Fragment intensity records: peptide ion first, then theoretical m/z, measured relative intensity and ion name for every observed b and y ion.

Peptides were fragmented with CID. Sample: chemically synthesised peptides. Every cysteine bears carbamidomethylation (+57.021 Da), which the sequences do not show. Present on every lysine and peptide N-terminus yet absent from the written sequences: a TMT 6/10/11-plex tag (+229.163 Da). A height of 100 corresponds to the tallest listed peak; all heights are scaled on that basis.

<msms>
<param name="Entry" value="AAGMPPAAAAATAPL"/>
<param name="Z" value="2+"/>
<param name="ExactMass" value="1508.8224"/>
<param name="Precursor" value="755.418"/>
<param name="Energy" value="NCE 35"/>
<mz_array>229.155 401.239 472.277 543.314 560.306 614.351 657.359 685.388 896.486 950.531 967.523 1210.645 1281.682</mz_array>
<intensity_array>21 7 7 14 14 14 7 14 14 14 14 7 100</intensity_array>
<annotation>"y2" "y4" "y5" "y6" "b4" "y7" "b5" "y8" "b8" "y11" "b9" "b12" "b13"</annotation>
</msms>

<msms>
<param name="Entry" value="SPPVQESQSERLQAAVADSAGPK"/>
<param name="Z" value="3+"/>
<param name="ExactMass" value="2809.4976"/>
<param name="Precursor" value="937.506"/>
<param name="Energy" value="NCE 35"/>
<mz_array>317.202 376.276 402.227 414.255 473.328 530.350 558.317 601.387 610.376 678.888 688.419 727.875 738.435 756.938 784.418 803.446 821.460 848.447 864.976 867.477 874.483 883.965 919.484 929.005 954.509 969.018 972.521 973.552 1004.537 1037.042 1044.589 1062.050 1082.568 1101.072 1105.566 1115.626 1141.085 1150.606 1169.600 1199.132 1218.122 1243.684 1247.659 1298.643 1356.768 1454.744</mz_array>
<intensity_array>10 12 1 1 15 15 2 5 5 4 58 8 5 16 4 7 4 8 8 11 17 65 46 4 2 12 18 8 5 3 5 100 3 1 8 5 7 4 18 13 2 3 97 7 3 1</intensity_array>
<annotation>"b1" "y1" "y6^2+" "b2" "y2" "y3" "y10^2+" "y4" "b4" "y12^2+" "y5" "b11^2+" "b5" "y13^2+" "b12^2+" "y6" "y14^2+" "b13^2+" "y15^2+" "b6" "y7" "b14^2+" "b15^2+" "y16^2+" "b7" "b16^2+" "y17^2+" "y8" "b17^2+" "y18^2+" "y9" "b18^2+" "b8" "y19^2+" "b19^2+" "y10" "b20^2+" "y20^2+" "b9" "y21^2+" "b22^2+" "y11" "y22^2+" "b10" "y12" "b11"</annotation>
</msms>

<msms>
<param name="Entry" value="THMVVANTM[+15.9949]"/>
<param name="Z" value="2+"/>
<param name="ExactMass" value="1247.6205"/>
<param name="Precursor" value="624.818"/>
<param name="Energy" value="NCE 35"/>
<mz_array>267.101 349.696 381.144 399.231 434.749 452.181 468.277 491.771 542.295 551.249 599.317 650.318 698.386 781.358 797.454 868.491 918.417 982.534 1083.582</mz_array>
<intensity_array>31 5 19 12 33 33 8 47 66 30 15 6 51 3 100 71 1 51 9</intensity_array>
<annotation>"y2" "b4^2+" "y3" "b5^2+" "b6^2+" "y4" "b2" "b7^2+" "b8^2+" "y5" "b3" "y6" "b4" "y7" "b5" "b6" "y8" "b7" "b8"</annotation>
</msms>

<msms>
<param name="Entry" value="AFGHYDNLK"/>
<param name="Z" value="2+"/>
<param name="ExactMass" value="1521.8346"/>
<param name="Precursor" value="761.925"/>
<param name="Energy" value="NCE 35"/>
<mz_array>301.207 359.718 376.276 403.213 448.276 460.727 489.360 505.297 509.780 517.748 538.290 603.403 611.825 642.356 718.430 805.419 881.493 920.446 1018.552 1034.489 1075.573 1147.573 1222.642</mz_array>
<intensity_array>20 4 37 2 21 2 12 22 6 5 2 100 10 25 31 17 39 92 19 10 25 20 17</intensity_array>
<annotation>"b1" "y4^2+" "y1" "b5^2+" "b2" "b6^2+" "y2" "b3" "y6^2+" "b7^2+" "y7^2+" "y3" "y8^2+" "b4" "y4" "b5" "y5" "b6" "y6" "b7" "y7" "b8" "y8"</annotation>
</msms>

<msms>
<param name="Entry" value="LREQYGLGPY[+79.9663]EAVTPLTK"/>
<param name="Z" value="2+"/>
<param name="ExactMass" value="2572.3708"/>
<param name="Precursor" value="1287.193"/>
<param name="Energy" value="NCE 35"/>
<mz_array>376.276 477.323 499.355 590.407 628.398 687.460 714.373 742.884 743.868 756.457 788.508 843.908 887.576 893.442 909.468 919.520 943.966 958.613 973.497 976.541 992.493 1038.019 1049.035 1087.656 1089.625 1099.558 1116.069 1146.647 1243.700 1330.686 1427.739 1484.760 1486.729 1597.844 1615.772 1654.865 1686.809 1785.877 1817.929 1886.925</mz_array>
<intensity_array>10 18 9 5 9 100 2 1 2 14 53 4 12 4 1 22 3 25 3 17 2 5 2 5 63 5 18 38 17 2 18 43 6 9 19 12 8 40 7 13</intensity_array>
<annotation>"y1" "y2" "b2" "y3" "b3" "y4" "y10^2+" "y11^2+" "b10^2+" "b4" "y5" "b12^2+" "y6" "b13^2+" "y14^2+" "b5" "b14^2+" "y7" "y15^2+" "b6" "b15^2+" "y16^2+" "b16^2+" "y8" "b7" "b17^2+" "y17^2+" "b8" "b9" "y9" "y10" "y11" "b10" "y12" "b11" "y13" "b12" "b13" "y14" "b14"</annotation>
</msms>

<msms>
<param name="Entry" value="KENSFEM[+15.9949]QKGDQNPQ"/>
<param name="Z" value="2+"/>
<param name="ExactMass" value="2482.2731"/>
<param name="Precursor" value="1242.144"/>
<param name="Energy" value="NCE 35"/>
<mz_array>486.231 587.428 716.471 830.514 913.508 917.546 942.019 999.532 1015.537 1063.561 1064.614 1120.583 1143.596 1169.109 1193.657 1290.631 1340.692 1468.751 1653.774 1767.817 1826.009 1998.057</mz_array>
<intensity_array>1 5 11 7 10 4 5 100 7 16 7 97 3 8 26 5 3 4 3 3 1 3</intensity_array>
<annotation>"y4" "b1" "b2" "b3" "b9^2+" "b4" "b10^2+" "b11^2+" "y7" "b12^2+" "b5" "b13^2+" "y8" "b14^2+" "b6" "y9" "b7" "b8" "y12" "y13" "b9" "b11"</annotation>
</msms>

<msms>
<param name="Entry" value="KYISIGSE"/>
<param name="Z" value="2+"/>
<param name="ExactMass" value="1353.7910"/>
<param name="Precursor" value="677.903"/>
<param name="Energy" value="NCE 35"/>
<mz_array>235.092 292.114 405.198 475.807 492.230 532.349 560.860 587.428 604.376 605.314 750.491 768.377 863.576 950.608 1063.692 1120.713</mz_array>
<intensity_array>2 3 2 100 3 77 80 12 69 15 12 1 16 11 5 3</intensity_array>
<annotation>"y2" "y3" "y4" "b4^2+" "y5" "b5^2+" "b6^2+" "b1" "b7^2+" "y6" "b2" "y7" "b3" "b4" "b5" "b6"</annotation>
</msms>

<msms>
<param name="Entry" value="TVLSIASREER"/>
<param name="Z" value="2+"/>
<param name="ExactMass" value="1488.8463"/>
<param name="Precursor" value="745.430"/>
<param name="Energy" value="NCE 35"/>
<mz_array>304.162 331.218 374.191 430.286 433.204 529.332 530.791 543.370 580.325 589.305 593.853 630.402 658.375 676.337 814.524 860.458 901.556 947.490 1057.657 1060.575 1159.643 1186.699 1315.742</mz_array>
<intensity_array>56 12 2 16 8 6 4 13 7 5 13 16 82 7 8 4 1 9 11 5 12 100 60</intensity_array>
<annotation>"y2" "b1" "y6^2+" "b2" "y3" "b8^2+" "y9^2+" "b3" "y10^2+" "y4" "b9^2+" "b4" "b10^2+" "y5" "b6" "y7" "b7" "y8" "b8" "y9" "y10" "b9" "b10"</annotation>
</msms>

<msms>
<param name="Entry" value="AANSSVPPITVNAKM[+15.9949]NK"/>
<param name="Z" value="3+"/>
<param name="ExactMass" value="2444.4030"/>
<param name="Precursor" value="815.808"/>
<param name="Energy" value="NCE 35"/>
<mz_array>573.319 660.351 759.420 844.003 905.035</mz_array>
<intensity_array>29 29 100 100 29</intensity_array>
<annotation>"b4" "b5" "b6" "y11^2+" "b14^2+"</annotation>
</msms>

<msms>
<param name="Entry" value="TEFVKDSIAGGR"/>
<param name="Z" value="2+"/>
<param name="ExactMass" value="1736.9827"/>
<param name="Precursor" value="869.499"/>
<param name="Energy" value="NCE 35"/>
<mz_array>289.162 331.218 360.199 460.260 473.283 560.315 566.338 589.845 607.329 633.361 639.872 675.342 689.903 704.393 706.397 725.421 753.932 782.443 1032.600 1063.655 1131.668 1178.682 1265.714 1278.737 1378.798 1407.779 1449.835 1506.857 1563.878</mz_array>
<intensity_array>1 5 4 12 3 100 1 18 7 4 17 8 9 5 7 8 9 17 9 6 7 95 3 13 14 7 6 5 21</intensity_array>
<annotation>"y3" "b1" "y4" "b2" "y5" "y6" "y9^2+" "b6^2+" "b3" "b7^2+" "y10^2+" "y7" "b8^2+" "y11^2+" "b4" "b9^2+" "b10^2+" "b11^2+" "y8" "b5" "y9" "b6" "b7" "y10" "b8" "y11" "b9" "b10" "b11"</annotation>
</msms>

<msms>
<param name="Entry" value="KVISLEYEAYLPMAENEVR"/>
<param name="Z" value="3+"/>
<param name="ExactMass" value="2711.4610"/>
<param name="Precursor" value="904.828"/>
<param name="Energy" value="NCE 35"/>
<mz_array>343.752 359.180 400.294 443.810 473.227 500.352 517.273 529.769 564.873 587.428 611.300 646.315 686.497 710.926 717.353 746.445 792.872 799.581 827.976 848.393 857.393 884.518 886.613 945.446 957.451 998.565 999.697 1013.993 1058.530 1063.527 1098.605 1128.739 1155.626 1220.148 1221.593 1269.682 1292.630 1421.673 1491.882 1584.736 1654.946 1768.030</mz_array>
<intensity_array>3 2 3 3 7 3 4 1 14 4 2 15 3 44 7 100 3 5 86 6 3 71 12 80 2 2 4 4 14 2 3 3 4 4 13 6 9 3 2 2 5 2</intensity_array>
<annotation>"b2^2+" "y6^2+" "b3^2+" "b4^2+" "y8^2+" "b5^2+" "y4" "y9^2+" "b6^2+" "b1" "y10^2+" "y5" "b2" "b8^2+" "y6" "b9^2+" "y13^2+" "b3" "b10^2+" "y7" "y14^2+" "b11^2+" "b4" "y8" "y16^2+" "b13^2+" "b5" "y17^2+" "y9" "y18^2+" "b15^2+" "b6" "b16^2+" "b17^2+" "y10" "b18^2+" "y11" "y12" "b9" "y13" "b10" "b11"</annotation>
</msms>

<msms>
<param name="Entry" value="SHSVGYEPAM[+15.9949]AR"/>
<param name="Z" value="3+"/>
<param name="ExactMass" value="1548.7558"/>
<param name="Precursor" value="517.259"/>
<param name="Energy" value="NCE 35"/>
<mz_array>227.634 246.156 271.150 281.144 320.684 349.195 393.191 427.197 430.727 454.261 455.708 464.229 495.248 505.242 541.293 543.775 561.281 640.362 690.324 697.383 853.387 860.446 910.409 989.489</mz_array>
<intensity_array>2 1 8 10 9 15 1 2 17 7 2 3 100 7 6 2 63 6 12 6 4 2 17 5</intensity_array>
<annotation>"b2^2+" "y2" "b3^2+" "y5^2+" "b4^2+" "b5^2+" "y3" "y7^2+" "b6^2+" "b2" "y8^2+" "y4" "b7^2+" "y9^2+" "b3" "b8^2+" "y5" "b4" "y6" "b5" "y7" "b6" "y8" "b7"</annotation>
</msms>

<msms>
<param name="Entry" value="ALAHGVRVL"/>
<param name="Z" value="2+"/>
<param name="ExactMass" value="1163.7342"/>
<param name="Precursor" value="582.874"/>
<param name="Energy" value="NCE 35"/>
<mz_array>231.170 301.207 311.697 340.208 376.232 387.271 389.742 414.291 432.774 467.793 485.328 486.340 517.327 543.361 622.387 679.409 680.420 751.457 778.477 864.541</mz_array>
<intensity_array>2 19 6 19 9 5 14 22 3 100 28 10 37 17 16 8 26 28 9 24</intensity_array>
<annotation>"y2" "b1" "b4^2+" "b5^2+" "y7^2+" "y3" "b6^2+" "b2" "y8^2+" "b7^2+" "b3" "y4" "b8^2+" "y5" "b4" "b5" "y6" "y7" "b6" "y8"</annotation>
</msms>

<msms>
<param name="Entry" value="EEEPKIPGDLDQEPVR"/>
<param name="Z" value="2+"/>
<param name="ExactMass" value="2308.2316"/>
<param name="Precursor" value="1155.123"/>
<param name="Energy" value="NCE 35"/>
<mz_array>359.213 371.240 488.255 500.283 617.298 628.341 669.887 714.351 727.401 743.368 798.451 841.456 846.978 856.452 905.485 911.499 970.007 971.479 976.020 1018.533 1028.501 1068.067 1071.609 1125.553 1184.693 1238.638 1338.767 1453.794 1566.878 1595.895 1681.905 1692.948 1809.964 1821.991 1939.006 1951.033</mz_array>
<intensity_array>3 9 11 2 29 74 1 1 3 4 1 4 72 94 2 13 4 5 21 3 3 10 30 100 66 12 3 95 4 3 85 47 5 6 18 5</intensity_array>
<annotation>"b1" "y3" "b2" "y4" "b3" "y5" "b8^2+" "b4" "b9^2+" "y6" "y12^2+" "b11^2+" "y13^2+" "y7" "b12^2+" "y14^2+" "b13^2+" "y8" "y15^2+" "b14^2+" "y9" "b15^2+" "b5" "y10" "b6" "y11" "b8" "b9" "b10" "y12" "b11" "y13" "b12" "y14" "b13" "y15"</annotation>
</msms>